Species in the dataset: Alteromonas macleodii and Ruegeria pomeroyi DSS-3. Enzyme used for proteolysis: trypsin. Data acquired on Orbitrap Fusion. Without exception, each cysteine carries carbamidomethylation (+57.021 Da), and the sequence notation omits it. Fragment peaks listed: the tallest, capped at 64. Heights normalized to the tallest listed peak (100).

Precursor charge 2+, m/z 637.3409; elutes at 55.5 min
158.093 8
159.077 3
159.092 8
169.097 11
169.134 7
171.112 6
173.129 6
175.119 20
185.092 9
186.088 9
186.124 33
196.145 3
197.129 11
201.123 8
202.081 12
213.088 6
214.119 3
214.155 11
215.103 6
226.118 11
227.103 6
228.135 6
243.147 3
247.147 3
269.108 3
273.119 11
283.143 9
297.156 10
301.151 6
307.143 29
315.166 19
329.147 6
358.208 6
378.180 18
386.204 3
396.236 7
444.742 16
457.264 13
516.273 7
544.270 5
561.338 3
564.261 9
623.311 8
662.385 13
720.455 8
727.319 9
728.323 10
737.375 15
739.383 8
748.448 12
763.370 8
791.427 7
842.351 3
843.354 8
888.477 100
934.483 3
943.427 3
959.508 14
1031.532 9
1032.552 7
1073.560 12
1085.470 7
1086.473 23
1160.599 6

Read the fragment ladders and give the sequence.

Precursor neutral mass is 1272.667 Da (m/z 637.3409, charge state 2+).

Take water plus a proton (19.018) as the start and read the y series from the C-terminus:
y1 175.119: +156.101 = R
y? 561.338: +386.219 = a gap of unknown composition
y? 662.385: +101.047 = T
y? 791.427: +129.042 = E
y? 888.477: +97.050 = P
y? 959.508: +71.031 = A
y? 1073.560: +114.052 = N
y? 1160.599: +87.039 = S
Subtract the last y ion from the whole peptide (MH+): 113.08 = L/I

Here is the b series, read from the N-terminus and starting from a proton (1.007):
b2 201.123: +200.116 = tentatively L/I + S, or T + V, order unknown
b3 315.166: +114.043 = N
b4 386.204: +71.038 = A

Result: LSNAPET[386.219 Da]R, incomplete where a mass is shown. I and L are not distinguished.

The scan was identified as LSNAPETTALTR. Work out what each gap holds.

386.219 = TALT (calculated 386.217)
Whole peptide: calculated 1272.667 Da, measured 1272.667.

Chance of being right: 99%
Fragment assignments:
158.093	y1-NH3
173.129	a2
175.119	y1
201.123	b2
273.119	SNA internal
283.143	NAP internal
297.156	b3-H2O
315.166	b3
358.208	a4
386.204	b4
444.742	y8 2+
561.338	y5
662.385	y6
791.427	y7
888.477	y8
959.508	y9
1073.560	y10
1160.599	y11
Probably co-isolated: GKGSVDYWACK/2 at m/z 635.80, with b2 186.124, b3 243.147, y2 307.143, y3 378.180, b6 544.270, y4 564.261, y5 727.319, y6 842.351, y9 1085.470